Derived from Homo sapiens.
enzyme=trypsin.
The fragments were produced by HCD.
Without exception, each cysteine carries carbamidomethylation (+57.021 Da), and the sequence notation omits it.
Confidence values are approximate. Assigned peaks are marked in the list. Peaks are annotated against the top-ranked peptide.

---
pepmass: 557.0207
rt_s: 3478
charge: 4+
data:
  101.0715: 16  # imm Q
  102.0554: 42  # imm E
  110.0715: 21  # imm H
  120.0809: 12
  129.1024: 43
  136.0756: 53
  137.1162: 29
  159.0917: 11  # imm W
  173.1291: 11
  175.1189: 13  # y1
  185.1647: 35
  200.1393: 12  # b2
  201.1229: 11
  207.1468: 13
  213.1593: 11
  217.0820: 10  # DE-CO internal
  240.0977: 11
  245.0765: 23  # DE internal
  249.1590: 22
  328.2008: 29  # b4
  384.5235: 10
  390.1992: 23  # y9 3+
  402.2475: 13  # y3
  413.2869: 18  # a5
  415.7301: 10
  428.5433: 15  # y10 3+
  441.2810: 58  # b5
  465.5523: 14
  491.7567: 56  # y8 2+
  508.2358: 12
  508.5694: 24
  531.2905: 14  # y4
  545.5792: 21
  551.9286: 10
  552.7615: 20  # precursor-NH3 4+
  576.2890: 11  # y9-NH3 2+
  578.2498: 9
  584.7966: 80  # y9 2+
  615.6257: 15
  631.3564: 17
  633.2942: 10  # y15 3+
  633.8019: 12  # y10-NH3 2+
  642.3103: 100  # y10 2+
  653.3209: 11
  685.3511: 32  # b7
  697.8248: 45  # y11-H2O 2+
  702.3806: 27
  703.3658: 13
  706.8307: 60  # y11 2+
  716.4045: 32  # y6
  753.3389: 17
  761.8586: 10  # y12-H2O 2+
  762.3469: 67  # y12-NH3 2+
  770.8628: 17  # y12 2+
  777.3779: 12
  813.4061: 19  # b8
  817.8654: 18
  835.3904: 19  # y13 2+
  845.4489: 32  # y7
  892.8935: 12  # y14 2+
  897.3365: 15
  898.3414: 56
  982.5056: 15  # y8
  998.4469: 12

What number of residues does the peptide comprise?
The peptide is 19 residues long.

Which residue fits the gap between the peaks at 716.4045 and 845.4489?
gap=129.0444; residue=glutamate (E); residue mass=129.0426

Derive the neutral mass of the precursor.
In daltons, 2224.054, from (m/z − 1.00728) × 4.

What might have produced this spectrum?
KAAGIDEQEN(deam)WHEGKENIR
Conf.: near certain, 99%
Alternatives: nothing close

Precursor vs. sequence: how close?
+1.3 ppm, based on a calculated m/z of 557.0200.

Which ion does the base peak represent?
m/z 642.3103 is y10 2+: the last 10 residues (NWHEGKENIR), charge 2+.